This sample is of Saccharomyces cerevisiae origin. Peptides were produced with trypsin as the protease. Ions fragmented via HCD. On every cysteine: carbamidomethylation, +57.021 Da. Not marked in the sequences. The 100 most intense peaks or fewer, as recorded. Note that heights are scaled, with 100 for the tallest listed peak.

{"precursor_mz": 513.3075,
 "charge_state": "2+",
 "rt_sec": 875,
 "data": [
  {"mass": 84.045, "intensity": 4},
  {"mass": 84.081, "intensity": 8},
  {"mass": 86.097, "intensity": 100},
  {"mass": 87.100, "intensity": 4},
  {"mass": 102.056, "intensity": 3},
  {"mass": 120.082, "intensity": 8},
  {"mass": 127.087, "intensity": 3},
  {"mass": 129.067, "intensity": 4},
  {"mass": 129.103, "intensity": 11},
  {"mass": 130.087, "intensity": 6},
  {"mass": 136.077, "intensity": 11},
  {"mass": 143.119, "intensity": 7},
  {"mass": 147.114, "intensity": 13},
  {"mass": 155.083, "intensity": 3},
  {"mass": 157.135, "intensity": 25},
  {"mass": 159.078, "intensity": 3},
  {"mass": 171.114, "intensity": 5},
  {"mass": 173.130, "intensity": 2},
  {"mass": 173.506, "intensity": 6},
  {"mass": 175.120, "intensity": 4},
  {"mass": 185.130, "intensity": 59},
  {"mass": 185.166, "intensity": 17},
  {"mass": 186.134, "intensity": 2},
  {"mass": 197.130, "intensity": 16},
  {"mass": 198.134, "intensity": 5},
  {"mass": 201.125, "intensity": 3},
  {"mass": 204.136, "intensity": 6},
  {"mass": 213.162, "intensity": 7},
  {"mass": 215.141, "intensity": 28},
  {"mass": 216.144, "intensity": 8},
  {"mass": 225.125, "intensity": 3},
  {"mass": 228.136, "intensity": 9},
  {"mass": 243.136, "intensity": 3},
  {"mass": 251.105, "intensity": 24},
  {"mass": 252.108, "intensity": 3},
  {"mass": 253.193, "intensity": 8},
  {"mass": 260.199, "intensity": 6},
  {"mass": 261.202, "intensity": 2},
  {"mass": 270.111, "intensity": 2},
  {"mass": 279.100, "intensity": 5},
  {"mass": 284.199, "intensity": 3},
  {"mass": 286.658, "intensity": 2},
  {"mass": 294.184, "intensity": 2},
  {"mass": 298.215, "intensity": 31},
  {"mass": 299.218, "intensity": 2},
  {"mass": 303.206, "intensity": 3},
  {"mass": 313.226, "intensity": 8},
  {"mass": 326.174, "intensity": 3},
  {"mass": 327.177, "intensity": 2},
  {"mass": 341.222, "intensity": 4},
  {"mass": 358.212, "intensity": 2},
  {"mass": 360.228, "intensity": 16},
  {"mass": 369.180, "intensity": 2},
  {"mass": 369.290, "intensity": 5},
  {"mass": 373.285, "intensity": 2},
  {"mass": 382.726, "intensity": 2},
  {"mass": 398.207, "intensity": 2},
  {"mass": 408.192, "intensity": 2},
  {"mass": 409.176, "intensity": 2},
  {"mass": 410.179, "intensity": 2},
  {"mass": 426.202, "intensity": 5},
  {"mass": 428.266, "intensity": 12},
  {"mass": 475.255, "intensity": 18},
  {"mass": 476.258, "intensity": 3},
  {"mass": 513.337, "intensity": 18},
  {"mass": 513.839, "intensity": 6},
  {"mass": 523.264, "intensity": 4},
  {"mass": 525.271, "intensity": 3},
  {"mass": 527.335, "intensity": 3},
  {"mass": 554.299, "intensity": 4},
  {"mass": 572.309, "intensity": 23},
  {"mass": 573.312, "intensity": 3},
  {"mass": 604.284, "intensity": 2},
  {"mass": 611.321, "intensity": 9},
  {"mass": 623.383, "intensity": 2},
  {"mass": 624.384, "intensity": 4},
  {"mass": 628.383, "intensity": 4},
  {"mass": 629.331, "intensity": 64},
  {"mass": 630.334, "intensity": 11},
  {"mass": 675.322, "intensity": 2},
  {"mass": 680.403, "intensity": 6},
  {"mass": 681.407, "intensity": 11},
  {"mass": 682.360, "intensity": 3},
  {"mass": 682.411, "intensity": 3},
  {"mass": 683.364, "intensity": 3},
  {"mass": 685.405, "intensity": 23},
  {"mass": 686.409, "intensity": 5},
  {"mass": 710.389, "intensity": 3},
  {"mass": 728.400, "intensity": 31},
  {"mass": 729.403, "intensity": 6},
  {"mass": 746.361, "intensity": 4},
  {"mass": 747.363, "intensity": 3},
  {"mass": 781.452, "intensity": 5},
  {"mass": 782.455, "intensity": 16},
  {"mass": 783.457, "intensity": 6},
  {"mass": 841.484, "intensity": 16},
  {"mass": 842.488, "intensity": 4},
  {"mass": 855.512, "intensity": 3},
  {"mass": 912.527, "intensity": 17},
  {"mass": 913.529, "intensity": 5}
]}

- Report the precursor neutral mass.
  From (m/z − 1.00728) × 2 we get 1024.600 Da.

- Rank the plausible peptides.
  IALVGPN(deam)GVGK
Confidence: 0.99

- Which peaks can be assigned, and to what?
  147.114,y1
204.136,y2
303.206,y3
360.228,y4
475.255,y5
572.309,y6
286.658,y6 2+
629.331,y7
728.400,y8
841.484,y9
912.527,y10
185.130,b2
298.215,b3
129.103,y1-H2O
130.087,y1-NH3
157.135,a2
127.087,internal-GP-CO
155.083,internal-GP
185.166,internal-LV-CO
213.162,internal-LV
270.111,internal-GPN(deam)
284.199,internal-ALV
341.222,internal-ALVG
369.180,internal-VGPN(deam)
426.202,internal-PN(deam)GVG
84.081,imm. K-NH3
86.097,imm. L/I
87.100,imm. L/I iso1
186.134,b2 iso1
299.218,b3 iso1
476.258,y5 iso1
573.312,y6 iso1
630.334,y7 iso1
729.403,y8 iso1
842.488,y9 iso1
913.529,y10 iso1

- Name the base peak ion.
  mz=86.097; ion=imm. L/I; description=the immonium ion of leucine or isoleucine

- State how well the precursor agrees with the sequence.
  Compared with the calculated m/z (513.3031), the error amounts to +8.5 ppm.

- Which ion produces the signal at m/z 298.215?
  m/z: 298.215 | Ion: b3 | Description: the first 3 residues (IAL), charge 1+